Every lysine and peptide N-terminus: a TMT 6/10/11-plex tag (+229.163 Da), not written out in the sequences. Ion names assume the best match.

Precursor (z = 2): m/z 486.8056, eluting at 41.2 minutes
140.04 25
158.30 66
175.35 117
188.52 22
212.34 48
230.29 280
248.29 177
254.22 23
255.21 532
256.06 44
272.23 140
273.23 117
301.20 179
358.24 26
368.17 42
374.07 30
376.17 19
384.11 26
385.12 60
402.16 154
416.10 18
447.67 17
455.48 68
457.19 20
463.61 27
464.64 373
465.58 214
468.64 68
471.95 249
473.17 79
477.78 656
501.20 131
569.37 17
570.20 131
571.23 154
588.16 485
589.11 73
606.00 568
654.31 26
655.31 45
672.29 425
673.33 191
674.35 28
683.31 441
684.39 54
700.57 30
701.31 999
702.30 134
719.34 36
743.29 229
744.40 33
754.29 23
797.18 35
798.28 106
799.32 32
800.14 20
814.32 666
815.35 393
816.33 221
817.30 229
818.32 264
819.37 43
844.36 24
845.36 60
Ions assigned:
272.23 y2
301.20 b1
368.17 y3-NH3
374.07 a2
384.11 b2-H2O
385.12 y3
402.16 b2
477.78 p-H2O^2
570.20 b4-H2O
571.23 y5
588.16 b4
589.11 b4 M+1
654.31 y6-H2O
655.31 y6-NH3
672.29 y6
673.33 y6 M+1
683.31 b5-H2O
684.39 b5-H2O M+1
701.31 b5
702.30 b5 M+1
798.28 b6
799.32 b6 M+1
ID: ATSVLPR (prob. 70%); or ATVSLPR (prob. 20%)
Measured neutral mass: 971.597 Da

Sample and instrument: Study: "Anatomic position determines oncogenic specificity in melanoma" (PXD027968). Organism(s): Homo sapiens. Sample details: strain: WM3918; material: melanoma cells; genotype: CRKL overexpression; extract: anti-V5 immunoprecipitation; multiplexed groups: V5-tagged CRKL bait (6 replicates) and untagged CRKL control (5 replicates). The protease used was trypsin. Which instrument and fragmentation? Orbitrap Fusion Lumos and CID. Fragment m/z values are accurate only to about 0.5.